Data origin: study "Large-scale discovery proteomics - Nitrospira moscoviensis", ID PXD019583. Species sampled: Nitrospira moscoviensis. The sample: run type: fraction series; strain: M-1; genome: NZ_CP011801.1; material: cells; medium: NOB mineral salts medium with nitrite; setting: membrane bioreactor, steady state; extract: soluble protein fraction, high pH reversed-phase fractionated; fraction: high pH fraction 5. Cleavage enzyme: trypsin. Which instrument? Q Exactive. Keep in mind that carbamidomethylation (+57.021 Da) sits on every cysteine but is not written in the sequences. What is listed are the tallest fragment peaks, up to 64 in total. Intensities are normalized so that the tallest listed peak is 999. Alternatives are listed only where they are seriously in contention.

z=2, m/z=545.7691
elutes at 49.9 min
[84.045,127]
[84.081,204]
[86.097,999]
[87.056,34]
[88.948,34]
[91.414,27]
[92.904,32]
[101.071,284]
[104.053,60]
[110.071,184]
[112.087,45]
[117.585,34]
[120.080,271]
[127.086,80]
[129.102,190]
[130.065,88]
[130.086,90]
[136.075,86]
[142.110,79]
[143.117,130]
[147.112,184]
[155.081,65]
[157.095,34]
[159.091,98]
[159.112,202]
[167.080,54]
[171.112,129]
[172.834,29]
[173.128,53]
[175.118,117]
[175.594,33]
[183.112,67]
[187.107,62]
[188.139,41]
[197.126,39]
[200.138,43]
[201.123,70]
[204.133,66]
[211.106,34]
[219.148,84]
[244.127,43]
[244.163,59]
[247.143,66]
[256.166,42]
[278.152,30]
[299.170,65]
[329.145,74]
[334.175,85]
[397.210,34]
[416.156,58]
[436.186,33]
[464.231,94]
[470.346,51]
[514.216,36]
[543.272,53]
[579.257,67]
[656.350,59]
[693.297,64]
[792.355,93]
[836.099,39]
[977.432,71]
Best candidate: LGQVNDWMK 99%
PTMs: none
Monoisotopic mass: 1089.5277 Da
Matched intensity: 51%
Backbone bonds with an ion: 7 of 8
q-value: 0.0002
From protein: ATP-citrate lyase, beta subunit (aclB, A0A0K2G827)
Residues: 35-43
Observed mass: 1089.524 Da
Order not shown by the fragments: L1-G2
Peak annotations: 147.112 (y1) | 278.152 (y2) | 464.231 (y3) | 579.257 (y4) | 693.297 (y5) | 171.112 (b2) | 299.170 (b3) | 129.102 (y1-H2O) | 130.086 (y1-NH3) | 143.117 (a2) | 329.145 (internal-VND) | 416.156 (internal-NDW) | 84.045 (imm Q-NH3) | 84.081 (imm K-NH3) | 86.097 (imm L/I) | 87.056 (imm N) | 101.071 (imm Q) | 104.053 (imm M) | 159.091 (imm W)